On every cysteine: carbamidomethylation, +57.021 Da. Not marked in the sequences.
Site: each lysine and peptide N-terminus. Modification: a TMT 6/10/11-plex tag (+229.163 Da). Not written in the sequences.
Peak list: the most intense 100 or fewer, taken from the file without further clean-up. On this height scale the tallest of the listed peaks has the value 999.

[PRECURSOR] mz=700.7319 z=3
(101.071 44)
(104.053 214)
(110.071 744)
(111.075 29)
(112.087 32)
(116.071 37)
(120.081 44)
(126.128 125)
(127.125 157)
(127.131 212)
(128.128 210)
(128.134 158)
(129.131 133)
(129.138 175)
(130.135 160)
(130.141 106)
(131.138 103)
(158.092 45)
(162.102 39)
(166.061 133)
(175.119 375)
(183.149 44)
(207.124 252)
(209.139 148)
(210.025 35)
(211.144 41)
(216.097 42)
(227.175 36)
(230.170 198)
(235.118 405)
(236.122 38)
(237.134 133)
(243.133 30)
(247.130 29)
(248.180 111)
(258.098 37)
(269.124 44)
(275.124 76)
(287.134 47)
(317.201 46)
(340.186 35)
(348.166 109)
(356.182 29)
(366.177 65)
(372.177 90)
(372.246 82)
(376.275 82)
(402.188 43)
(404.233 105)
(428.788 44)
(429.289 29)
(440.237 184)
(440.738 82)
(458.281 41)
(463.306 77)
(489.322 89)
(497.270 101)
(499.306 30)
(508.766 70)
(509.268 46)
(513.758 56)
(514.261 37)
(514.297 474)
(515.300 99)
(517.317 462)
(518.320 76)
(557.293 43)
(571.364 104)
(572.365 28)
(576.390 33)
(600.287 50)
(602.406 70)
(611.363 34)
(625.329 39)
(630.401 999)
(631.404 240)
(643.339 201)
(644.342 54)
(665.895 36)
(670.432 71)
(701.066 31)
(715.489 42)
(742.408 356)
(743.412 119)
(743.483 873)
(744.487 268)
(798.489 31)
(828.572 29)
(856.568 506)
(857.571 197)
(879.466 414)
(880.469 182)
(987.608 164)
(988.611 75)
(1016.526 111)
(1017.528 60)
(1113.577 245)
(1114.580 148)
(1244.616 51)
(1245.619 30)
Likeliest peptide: SSLIILMPHHVEPLER, very high
Calculated mass: 2099.1764 Da
Precursor error: -1.2 ppm
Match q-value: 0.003
Protein: Serpin H1 (Serpinh1, P19324)
Organism: Mus musculus
Neutral mass: 2099.174 Da
Termini: one end was not made by the enzyme
Residues the ladder does not order: P13-E15
Fragment matches:
| m/z | ion |
|---|---|
| 104.05 | immonium M |
| 110.07 | immonium H |
| 111.08 | immonium H M+1 |
| 112.09 | immonium R-NH3 |
| 126.13 | reporter ion |
| 127.13 | reporter ion |
| 127.13 | reporter ion |
| 128.13 | reporter ion |
| 128.13 | reporter ion |
| 129.13 | reporter ion |
| 129.14 | reporter ion |
| 130.14 | reporter ion |
| 130.14 | reporter ion |
| 131.14 | reporter ion |
| 158.09 | y1-NH3+ |
| 175.12 | y1+ |
| 183.15 | int PL-CO |
| 207.12 | int PH-CO |
| 209.14 | int HV-CO |
| 211.14 | int PL |
| 227.18 | int LI |
| 230.17 | tag ion |
| 235.12 | int PH |
| 236.12 | int PH M+1 |
| 237.13 | int HV |
| 243.13 | int LE |
| 247.13 | int HH-CO |
| 275.12 | int HH |
| 287.13 | y2-NH3+ |
| 317.20 | b1+ |
| 340.19 | int EPL |
| 348.17 | int HVE-H2O |
| 366.18 | int HVE |
| 372.18 | int PHH |
| 404.23 | b2+ |
| 440.24 | y7++ |
| 440.74 | y7++ M+1 |
| 489.32 | a3+ |
| 497.27 | y4-NH3+ |
| 499.31 | b3-H2O+ |
| 508.77 | y8++ |
| 509.27 | y8++ M+1 |
| 514.30 | y4+ |
| 515.30 | y4+ M+1 |
| 517.32 | b3+ |
| 518.32 | b3+ M+1 |
| 557.29 | y9++ |
| 600.29 | int PHHVE |
| 602.41 | a4+ |
| 611.36 | b9++ |
| 625.33 | y5-H2O+ |
| 630.40 | b4+ |
| 631.40 | b4+ M+1 |
| 643.34 | y5+ |
| 644.34 | y5+ M+1 |
| 715.49 | a5+ |
| 742.41 | y6+ |
| 743.41 | y6+ M+1 |
| 743.48 | b5+ |
| 744.49 | b5+ M+1 |
| 828.57 | a6+ |
| 856.57 | b6+ |
| 857.57 | b6+ M+1 |
| 879.47 | y7+ |
| 880.47 | y7+ M+1 |
| 987.61 | b7+ |
| 988.61 | b7+ M+1 |
| 1016.53 | y8+ |
| 1017.53 | y8+ M+1 |
| 1113.58 | y9+ |
| 1114.58 | y9+ M+1 |
| 1244.62 | y10+ |
| 1245.62 | y10+ M+1 |

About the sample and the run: The sample was taken from Mus musculus. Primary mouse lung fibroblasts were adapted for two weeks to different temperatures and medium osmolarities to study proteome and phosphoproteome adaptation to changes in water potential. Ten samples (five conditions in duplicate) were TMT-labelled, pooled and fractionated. Digestion: trypsin. Setup: Q Exactive, HCD.